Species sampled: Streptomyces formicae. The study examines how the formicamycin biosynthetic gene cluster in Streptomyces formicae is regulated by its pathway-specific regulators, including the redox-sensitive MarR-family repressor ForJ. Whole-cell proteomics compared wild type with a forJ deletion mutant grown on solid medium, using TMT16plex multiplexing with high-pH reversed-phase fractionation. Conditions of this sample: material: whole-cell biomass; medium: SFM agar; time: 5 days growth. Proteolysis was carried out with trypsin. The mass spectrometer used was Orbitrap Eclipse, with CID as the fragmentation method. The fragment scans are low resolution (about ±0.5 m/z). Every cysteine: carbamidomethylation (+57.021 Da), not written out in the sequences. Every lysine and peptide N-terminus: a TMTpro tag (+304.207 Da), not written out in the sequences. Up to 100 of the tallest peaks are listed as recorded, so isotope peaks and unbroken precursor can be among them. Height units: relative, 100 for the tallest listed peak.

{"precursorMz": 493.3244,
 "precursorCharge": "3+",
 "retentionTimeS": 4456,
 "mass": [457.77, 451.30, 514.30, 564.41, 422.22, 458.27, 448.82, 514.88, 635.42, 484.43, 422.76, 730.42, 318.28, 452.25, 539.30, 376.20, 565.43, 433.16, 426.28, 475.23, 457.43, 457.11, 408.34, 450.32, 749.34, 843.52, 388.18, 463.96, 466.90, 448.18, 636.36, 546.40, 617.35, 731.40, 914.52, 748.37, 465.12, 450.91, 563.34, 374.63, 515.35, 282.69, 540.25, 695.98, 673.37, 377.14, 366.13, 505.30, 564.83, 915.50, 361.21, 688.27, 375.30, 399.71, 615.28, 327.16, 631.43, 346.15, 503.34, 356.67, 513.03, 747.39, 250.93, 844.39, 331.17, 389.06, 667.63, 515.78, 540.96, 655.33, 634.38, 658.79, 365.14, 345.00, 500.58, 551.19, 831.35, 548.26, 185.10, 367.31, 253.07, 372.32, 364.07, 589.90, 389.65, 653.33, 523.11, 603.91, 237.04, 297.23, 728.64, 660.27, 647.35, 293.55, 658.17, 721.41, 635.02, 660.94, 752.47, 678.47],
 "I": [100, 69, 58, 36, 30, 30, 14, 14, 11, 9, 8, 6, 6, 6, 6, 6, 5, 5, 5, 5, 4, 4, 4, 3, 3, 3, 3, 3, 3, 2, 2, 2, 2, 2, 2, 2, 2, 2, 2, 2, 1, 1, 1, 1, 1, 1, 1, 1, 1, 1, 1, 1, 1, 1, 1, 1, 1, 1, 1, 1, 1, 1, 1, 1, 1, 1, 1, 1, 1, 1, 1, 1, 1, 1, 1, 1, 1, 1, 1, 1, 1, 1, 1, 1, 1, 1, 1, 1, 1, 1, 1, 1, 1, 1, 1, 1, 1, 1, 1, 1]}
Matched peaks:
318.28	y3^2
376.20	b1
377.14	b1 M+1
422.22	b6^2
448.82	b7-H2O^2
451.30	y1
452.25	y1 M+1
457.77	b7^2
514.30	b8^2
546.40	y2-H2O
564.41	y2
617.35	y3-H2O
635.42	y3
636.36	y3 M+1
730.42	b5
731.40	b5 M+1
843.52	b6
844.39	b6 M+1
ID: ALPSGIALK
P(correct): 99%
Molecular formula: C56[13C]14H122N12[15N]4O17; Monoisotopic mass: 1476.9525 Da; Share of listed intensity explained: 69%; Protein: Ig-like domain repeat protein (KY5_5117, A0A291QFC0); Residues: 530-538; Residues the ladder does not order: L2-G5